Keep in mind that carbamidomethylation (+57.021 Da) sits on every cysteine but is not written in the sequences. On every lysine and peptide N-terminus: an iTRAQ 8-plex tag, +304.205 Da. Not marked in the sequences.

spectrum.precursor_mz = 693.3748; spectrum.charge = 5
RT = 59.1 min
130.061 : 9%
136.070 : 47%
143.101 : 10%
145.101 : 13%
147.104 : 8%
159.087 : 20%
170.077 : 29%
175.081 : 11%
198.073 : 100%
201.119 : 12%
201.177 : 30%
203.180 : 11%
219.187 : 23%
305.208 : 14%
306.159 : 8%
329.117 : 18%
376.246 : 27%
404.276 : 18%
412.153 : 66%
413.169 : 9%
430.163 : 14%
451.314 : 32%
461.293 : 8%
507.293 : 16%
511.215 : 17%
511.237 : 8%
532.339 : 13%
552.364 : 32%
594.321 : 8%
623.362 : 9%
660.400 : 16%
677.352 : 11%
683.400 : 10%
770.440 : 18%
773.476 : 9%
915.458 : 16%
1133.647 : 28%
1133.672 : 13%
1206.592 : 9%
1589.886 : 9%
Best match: AMSTYGYQIVQTLIVDIEPDTNVKR
Match probability: 0.90
Mods: only the fixed ones
Monoisotopic mass: 3461.8690 Da
Backbone bonds with an ion: 8 of 24
Peak assignments: 376.246 [b1]; 461.293 [y5^2]; 507.293 [b2]; 594.321 [b3]; 677.352 [b4-18]; 915.458 [b6]; 1133.647 [y7]; 1206.592 [b8]; 1589.886 [y11]

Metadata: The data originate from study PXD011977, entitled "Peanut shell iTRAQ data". The biological source of the sample is Arachis hypogaea. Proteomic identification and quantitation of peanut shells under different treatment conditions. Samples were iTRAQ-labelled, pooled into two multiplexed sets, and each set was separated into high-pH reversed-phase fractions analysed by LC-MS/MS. The sample: run type: fraction series; material: shell; extract: high-pH reversed-phase peptide fraction; itraq channels: mixed treatment conditions. Cleavage enzyme: trypsin. For these measurements the instrument was TripleTOF 5600.